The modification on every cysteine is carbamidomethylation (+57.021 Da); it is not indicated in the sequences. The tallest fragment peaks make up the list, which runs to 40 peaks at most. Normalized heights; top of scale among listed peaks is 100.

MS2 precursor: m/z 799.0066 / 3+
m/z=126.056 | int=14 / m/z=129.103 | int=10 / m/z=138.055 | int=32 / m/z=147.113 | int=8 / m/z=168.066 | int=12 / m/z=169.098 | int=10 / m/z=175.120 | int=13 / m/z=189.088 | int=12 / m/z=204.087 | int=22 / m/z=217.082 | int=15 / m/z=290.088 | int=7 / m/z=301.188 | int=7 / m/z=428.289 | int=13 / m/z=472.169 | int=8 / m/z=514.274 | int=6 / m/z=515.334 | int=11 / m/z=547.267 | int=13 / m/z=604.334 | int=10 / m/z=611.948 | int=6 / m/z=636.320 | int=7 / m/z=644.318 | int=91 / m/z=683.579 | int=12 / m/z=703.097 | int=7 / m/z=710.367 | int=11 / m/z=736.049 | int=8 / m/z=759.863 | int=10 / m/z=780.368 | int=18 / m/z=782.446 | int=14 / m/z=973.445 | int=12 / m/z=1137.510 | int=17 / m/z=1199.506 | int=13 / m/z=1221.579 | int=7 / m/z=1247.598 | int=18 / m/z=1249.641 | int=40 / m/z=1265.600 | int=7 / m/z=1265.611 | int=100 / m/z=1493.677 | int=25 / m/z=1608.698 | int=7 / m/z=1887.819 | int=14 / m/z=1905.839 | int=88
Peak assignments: 175.120 y1, 547.267 y5, 644.318 y6, 973.445 y10, 1608.698 y17, 1905.839 y20, 217.082 b2, 1887.819 y20-H2O, 472.169 b5-H2O, 189.088 a2
First choice: SEDGTPAEDGTPAATGGSQPPSMGR with a sodium ion in place of a proton (+21.982 Da) (unlocalised) (prob. 40%)
Neutral mass: 2393.998 Da

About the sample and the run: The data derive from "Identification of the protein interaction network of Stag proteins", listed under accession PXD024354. The sample comes from Homo sapiens. Recorded for this sample: strain: HCT116 RAD21-mAID-mClover OsTIR1; material: chromatin-bound protein immunoprecipitate. Proteins were digested with trypsin. Instrument = Q Exactive. Peaks come from MaxQuant's processed lists, in which most multiply charged fragments are given as 1+.